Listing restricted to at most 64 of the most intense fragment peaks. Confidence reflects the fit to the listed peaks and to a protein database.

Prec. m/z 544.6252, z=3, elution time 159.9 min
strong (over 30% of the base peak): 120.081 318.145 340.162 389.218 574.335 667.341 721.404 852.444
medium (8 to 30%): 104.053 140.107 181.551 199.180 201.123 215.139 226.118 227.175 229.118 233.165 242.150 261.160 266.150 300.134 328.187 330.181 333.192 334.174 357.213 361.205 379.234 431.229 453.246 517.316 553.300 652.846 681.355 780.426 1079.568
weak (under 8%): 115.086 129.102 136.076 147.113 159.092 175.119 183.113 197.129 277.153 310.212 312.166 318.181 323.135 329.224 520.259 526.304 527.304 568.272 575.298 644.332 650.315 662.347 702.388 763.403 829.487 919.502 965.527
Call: LDVPQNLMFGK[Propionyl]WK
Probability correct: 90%
Molecular formula: C77H118N18O19S
Theoretical neutral mass: 1630.8541 Da
Matched intensity: 65%
Backbone bonds with an ion: 10 of 12
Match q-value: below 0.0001
From protein: CD166 antigen (ALCAM, Q13740)
Residues: 45-57
Fragment matches: 104.053 -> imm. M, 120.081 -> imm. F, 129.102 -> y1-H2O, 147.113 -> y1, 159.092 -> imm. W, 197.129 -> internal VP, 201.123 -> a2, 226.118 -> internal PQ, 229.118 -> b2, 242.150 -> internal GK[Propionyl], 328.187 -> b3, 333.192 -> y2, 340.162 -> internal PQN, 361.205 -> y5 2+, 389.218 -> internal FGK[Propionyl], 453.246 -> internal PQNL, 517.316 -> y3, 520.259 -> internal MFGK[Propionyl], 553.300 -> b5, 574.335 -> y4, 575.298 -> internal FGK[Propionyl]W, 644.332 -> y10-NH3 2+, 650.315 -> b6-NH3, 652.846 -> y10 2+, 667.341 -> b6, 721.404 -> y5, 763.403 -> b7-NH3, 780.426 -> b7, 852.444 -> y6, 965.527 -> y7, 1079.568 -> y8

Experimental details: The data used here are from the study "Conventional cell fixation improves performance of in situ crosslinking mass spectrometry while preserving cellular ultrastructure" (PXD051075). Species listed for the study: Escherichia coli and Homo sapiens. The study tests whether pre-fixing cells with 4% formaldehyde, optionally followed by Triton X-100 permeabilization, preserves cell structure and improves in situ protein labeling and crosslinking for crosslinking mass spectrometry. These runs are monovalent NHS-ester labeling experiments in A549 lung carcinoma cells, comparing live cells with formaldehyde-fixed and fixed plus permeabilized cells, to measure the percent of the proteome labeled. Live, formaldehyde-fixed or fixed+permeabilized A549 cells labeled with 1 mM NHS ester for 30 min, Tris-quenched, formaldehyde reversed by boiling, SP3 cleanup, trypsin digest, C18 ZipTip; nanoLC C18 50 cm, Orbitrap Eclipse DDA stepped HCD. Sample conditions: strain: A549; material: cells; treatment: no fixation; dose: 1 mM labeling reagent; time: 30 min labeling; medium: Ham's F-12K with 10% FBS. Digestion: trypsin. Acquired on Orbitrap Eclipse with HCD.